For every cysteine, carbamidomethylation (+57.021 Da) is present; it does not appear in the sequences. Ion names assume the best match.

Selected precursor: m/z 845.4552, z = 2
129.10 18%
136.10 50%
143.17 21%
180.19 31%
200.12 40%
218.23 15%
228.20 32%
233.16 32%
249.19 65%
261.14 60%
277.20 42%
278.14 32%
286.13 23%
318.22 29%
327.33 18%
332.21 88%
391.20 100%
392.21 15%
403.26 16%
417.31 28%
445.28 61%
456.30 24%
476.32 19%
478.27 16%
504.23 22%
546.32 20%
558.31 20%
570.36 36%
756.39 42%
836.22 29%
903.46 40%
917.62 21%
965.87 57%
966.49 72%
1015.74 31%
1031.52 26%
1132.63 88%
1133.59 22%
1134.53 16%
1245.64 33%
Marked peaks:
ion	m/z
y10	1132.63
b3	332.21
b4	445.28
b2	261.14
y7	756.39
y8	903.46
y5	570.36
y11	1245.64
a2	233.16
precursor-H2O²⁺	836.22
a4	417.31
y9	1031.52
y4	456.30
y10 isotope	1133.59
b8-NH3	917.62
b5	558.31
Best candidate: LM[Oxidation]ALITQFADNPALR 99%
PTMs: oxidation on M2 | Bond coverage: 9 of 14 | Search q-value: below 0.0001 | Neutral mass: 1688.896 Da | Order taken from the database: L1-M2, A9-D10, P12-R15

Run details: Sample origin: Salmonella phage SPN3US. The sample: material: cells; medium: M9CA medium with glucose. The digestion used trypsin. Run on Orbitrap Fusion Lumos. Fragment masses are of low resolution, good to about 0.5 m/z.